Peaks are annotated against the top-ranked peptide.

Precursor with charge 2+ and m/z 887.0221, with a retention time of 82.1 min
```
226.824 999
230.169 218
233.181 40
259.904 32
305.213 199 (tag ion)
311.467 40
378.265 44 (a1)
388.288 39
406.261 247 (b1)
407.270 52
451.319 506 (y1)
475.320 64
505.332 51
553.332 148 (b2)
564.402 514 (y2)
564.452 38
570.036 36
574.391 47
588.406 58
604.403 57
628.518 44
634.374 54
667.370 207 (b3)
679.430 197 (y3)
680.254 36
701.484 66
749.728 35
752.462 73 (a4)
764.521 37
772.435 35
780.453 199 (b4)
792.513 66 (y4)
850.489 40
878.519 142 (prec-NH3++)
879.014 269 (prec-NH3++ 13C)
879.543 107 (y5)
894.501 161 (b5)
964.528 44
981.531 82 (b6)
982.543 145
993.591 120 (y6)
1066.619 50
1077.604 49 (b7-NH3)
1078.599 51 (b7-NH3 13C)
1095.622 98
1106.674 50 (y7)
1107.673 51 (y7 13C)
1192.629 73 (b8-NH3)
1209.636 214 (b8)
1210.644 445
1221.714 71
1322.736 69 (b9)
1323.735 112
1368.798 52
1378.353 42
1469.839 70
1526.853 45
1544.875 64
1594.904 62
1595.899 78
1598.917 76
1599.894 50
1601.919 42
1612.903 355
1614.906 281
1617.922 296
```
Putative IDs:
#1 (tmtpro)-TFNLNSLDIK(tmtpro) [99%]
Modifications: a TMTpro tag on the N-terminus and a TMTpro tag on K10
Chemical formula: C68[13C]14H135N15[15N]4O23
Theoretical neutral mass: 1772.0329 Da
Precursor error: -1.9 ppm
Share of listed intensity explained: 45%
Backbone bonds with an ion: 9 of 9
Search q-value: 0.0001
Protein match: Outer membrane receptor for transport of vitamin B12, E colicins, and bacteriophage BF23 (btuB, Q6MHH3)
Position in protein: 105-114
Species: Bdellovibrio bacteriovorus
Observed mass: 1772.030 Da
Order not shown by the fragments: none

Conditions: Sample: Bdellovibrio bacteriovorus HD100. Experimental condition: strain: HD100 and K-12 MG1655; material: cell pellet; genotype: wild type; medium: Ca/HEPES buffer. Cleavage enzyme: trypsin. MS/MS acquired on Orbitrap Fusion Lumos.